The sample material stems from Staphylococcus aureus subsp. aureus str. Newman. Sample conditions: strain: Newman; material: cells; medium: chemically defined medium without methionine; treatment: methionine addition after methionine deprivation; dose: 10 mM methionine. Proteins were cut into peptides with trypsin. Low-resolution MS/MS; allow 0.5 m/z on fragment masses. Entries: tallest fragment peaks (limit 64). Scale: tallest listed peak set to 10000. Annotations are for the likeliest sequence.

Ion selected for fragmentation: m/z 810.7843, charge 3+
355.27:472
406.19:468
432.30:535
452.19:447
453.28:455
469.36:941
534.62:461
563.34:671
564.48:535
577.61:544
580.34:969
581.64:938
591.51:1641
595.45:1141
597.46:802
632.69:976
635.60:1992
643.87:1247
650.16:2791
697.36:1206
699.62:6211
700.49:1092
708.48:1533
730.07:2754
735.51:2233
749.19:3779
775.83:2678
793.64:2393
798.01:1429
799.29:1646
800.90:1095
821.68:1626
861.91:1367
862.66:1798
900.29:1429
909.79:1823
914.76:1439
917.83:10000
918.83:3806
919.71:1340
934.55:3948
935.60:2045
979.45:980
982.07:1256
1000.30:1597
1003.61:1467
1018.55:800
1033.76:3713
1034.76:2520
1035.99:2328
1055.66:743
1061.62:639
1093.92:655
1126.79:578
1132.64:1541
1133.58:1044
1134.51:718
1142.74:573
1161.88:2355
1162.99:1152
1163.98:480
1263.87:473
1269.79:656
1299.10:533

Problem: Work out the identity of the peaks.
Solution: 432.30 (y4), 595.45 (y5), 708.48 (y6), 821.68 (y7), 934.55 (y8), 1033.76 (y9), 1161.88 (y10), 581.64 (y10²⁺), 650.16 (y11²⁺), 917.83 (y16²⁺), 982.07 (y17²⁺), 735.51 (y19³⁺), 355.27 (b3), 469.36 (b4), 597.46 (b5), 1003.61 (b9), 1132.64 (b10), 1269.79 (b11), 635.60 (b11²⁺), 699.62 (b12²⁺), 749.19 (b13²⁺), 861.91 (b15²⁺), 1000.30 (b17²⁺), 1142.74 (b20²⁺), 1093.92 (y19-H2O²⁺), 452.19 (b4-NH3), 580.34 (b5-NH3), 909.79 (b16-H2O²⁺), 935.60 (y8 13C), 1034.76 (y9 13C), 1133.58 (b10 13C), 1162.99 (y10 13C)

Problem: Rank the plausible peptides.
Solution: (pyro)-QDQNKPLPVEHQVLIIYALTK
Confidence in the match: confident, 99%

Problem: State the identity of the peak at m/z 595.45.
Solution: m/z 595.45: y5, the last 5 residues (YALTK), charge 1+.

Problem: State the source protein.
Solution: ATP synthase subunit alpha (atpA, A6QIU9), residues 422 to 442.

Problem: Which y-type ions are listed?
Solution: y4, y5, y6, y7, y8, y9, y10, y11, y16, y17 and y19.

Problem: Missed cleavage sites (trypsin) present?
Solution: None.